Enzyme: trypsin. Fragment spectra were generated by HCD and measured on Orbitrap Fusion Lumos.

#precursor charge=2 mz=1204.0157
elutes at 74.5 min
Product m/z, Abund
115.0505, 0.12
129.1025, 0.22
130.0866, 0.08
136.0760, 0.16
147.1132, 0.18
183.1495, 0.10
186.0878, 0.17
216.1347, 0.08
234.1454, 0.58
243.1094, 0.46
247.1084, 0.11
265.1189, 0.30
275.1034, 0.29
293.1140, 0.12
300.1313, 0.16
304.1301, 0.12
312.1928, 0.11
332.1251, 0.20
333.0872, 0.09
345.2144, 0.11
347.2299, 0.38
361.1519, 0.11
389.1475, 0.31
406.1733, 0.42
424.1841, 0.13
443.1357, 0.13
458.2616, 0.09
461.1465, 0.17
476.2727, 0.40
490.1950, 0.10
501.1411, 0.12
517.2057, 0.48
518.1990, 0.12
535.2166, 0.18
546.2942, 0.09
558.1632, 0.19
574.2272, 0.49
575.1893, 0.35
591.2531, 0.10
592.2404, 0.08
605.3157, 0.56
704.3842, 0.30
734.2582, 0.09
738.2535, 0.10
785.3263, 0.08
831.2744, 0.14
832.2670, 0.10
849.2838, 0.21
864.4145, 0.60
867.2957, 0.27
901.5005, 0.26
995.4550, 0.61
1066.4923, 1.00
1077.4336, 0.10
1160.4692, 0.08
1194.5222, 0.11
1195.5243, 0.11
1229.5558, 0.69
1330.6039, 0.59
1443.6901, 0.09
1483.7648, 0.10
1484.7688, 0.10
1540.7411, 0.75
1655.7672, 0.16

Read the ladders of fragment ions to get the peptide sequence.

Precursor m/z 1204.0157 at 2+ works out to 2406.017 Da neutral mass.

From a start of water plus a proton (19.018), the y ions read from the C-terminal end:
y1 147.1132: +128.0954 = K
y2 234.1454: +87.0322 = S
y3 347.2299: +113.0845 = L/I
y4 476.2727: +129.0428 = E
y5 605.3157: +129.0430 = E
y6 704.3842: +99.0685 = V
y7 864.4145: +160.0303 = C(+57.02)
y8 995.4550: +131.0405 = M
y9 1066.4923: +71.0373 = A
y10 1229.5558: +163.0635 = Y
y11 1330.6039: +101.0481 = T
y12 1443.6901: +113.0862 = L/I
y13 1540.7411: +97.0510 = P
y14 1655.7672: +115.0261 = D
What is left from the last y ion to MH+: 751.26 = a stretch of undetermined residues

b-ion series, N-terminus onward, starting at 1.007 (a proton):
b2 293.1140: +292.1067 = a mass that would fit E + Y
b? 535.2166: +242.1026 = a mass that would fit N + Q
b? 592.2404: +57.0238 = G
b? 867.2957: +275.0553 = a mass that would fit C(+57.02) + D
b? 1077.4336: +210.1379 = a mass that would fit L/I + P

Between the cleavages of b 592.2404 and y 1655.7672, by the precursor mass: 160.02 = C(+57.02)

So far the sequence reads <292.1067><242.1026>GC(+57.02)DPLTYAMC(+57.02)VEELSK, with masses in place of the unread parts. I and L are not distinguished.

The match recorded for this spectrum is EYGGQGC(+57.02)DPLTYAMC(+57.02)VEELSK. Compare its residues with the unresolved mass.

292.1067 Da is EY, whose residues add up to 292.106.
242.1026 Da is GGQ, whose residues add up to 242.102.
Whole peptide: calculated 2406.018 Da, measured 2406.017.

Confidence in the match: confident, 99%
Interpreted peaks:
115.0505: GG internal
129.1025: y1-H2O+
130.0866: y1-NH3+
136.0760: imm. Y
147.1132: y1+
186.0878: GQ internal
216.1347: y2-H2O+
234.1454: y2+
243.1094: GGQ internal
265.1189: a2+
275.1034: b2-H2O+
293.1140: b2+
300.1313: GGQG internal
312.1928: PLT internal
332.1251: b3-H2O+
333.0872: GC(+57.02)D internal
347.2299: y3+
389.1475: b4-H2O+
406.1733: YGGQ internal
458.2616: y4-H2O+
461.1465: QGC(+57.02)D internal
476.2727: y4+
517.2057: b5-H2O+
535.2166: b5+
546.2942: PLTYA internal
574.2272: b6-H2O+
592.2404: b6+
605.3157: y5+
704.3842: y6+
734.2582: b7-H2O+
849.2838: b8-H2O+
864.4145: y7+
867.2957: b8+
995.4550: y8+
1066.4923: y9+
1077.4336: b10+
1160.4692: b11-H2O+
1229.5558: y10+
1330.6039: y11+
1443.6901: y12+
1540.7411: y13+
1655.7672: y14+